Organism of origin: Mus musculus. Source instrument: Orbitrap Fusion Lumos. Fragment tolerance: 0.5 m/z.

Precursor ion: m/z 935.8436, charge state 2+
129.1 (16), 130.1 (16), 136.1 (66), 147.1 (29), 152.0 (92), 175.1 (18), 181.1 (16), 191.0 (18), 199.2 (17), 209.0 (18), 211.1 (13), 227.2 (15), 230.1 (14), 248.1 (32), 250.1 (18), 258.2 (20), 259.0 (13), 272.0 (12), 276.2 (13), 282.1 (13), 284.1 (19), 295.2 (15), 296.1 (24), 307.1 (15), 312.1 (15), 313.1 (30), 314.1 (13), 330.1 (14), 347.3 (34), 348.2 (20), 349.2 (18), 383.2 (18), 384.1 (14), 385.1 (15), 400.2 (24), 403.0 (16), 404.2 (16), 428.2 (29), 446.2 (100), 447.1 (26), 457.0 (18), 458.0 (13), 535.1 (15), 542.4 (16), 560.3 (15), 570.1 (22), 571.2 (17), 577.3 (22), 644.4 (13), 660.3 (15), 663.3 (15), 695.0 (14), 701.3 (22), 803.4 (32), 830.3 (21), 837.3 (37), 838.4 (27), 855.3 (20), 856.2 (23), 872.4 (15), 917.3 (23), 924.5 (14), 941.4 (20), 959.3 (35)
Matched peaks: y1 +K = 147.1, y2 +T = 248.1, y3 +T = 349.2, y4 +P = 446.2, y5 +M = 577.3, y7 +PE = 803.4, y1-H2O = 129.1, y2-H2O = 230.1, y4-H2O = 428.2, y5-NH3 = 560.3, y8-H3PO4 = 872.4, y9-H3PO4 = 959.3, b3-H3PO4 = 313.1, b4-H3PO4 = 400.2, y4+i = 447.1
Match: S(ph)ENSSTQSS(ph)PEMPTTK
Confidence: 0.55
Next best: SENS(ph)STQSS(ph)PEMPTTK (prob. 0.20); SENSS(ph)TQSS(ph)PEMPTTK (prob. 0.10); another sequence or form (prob. 0.15)
The peaks do not settle the modification site.
Protein's organism: Mus musculus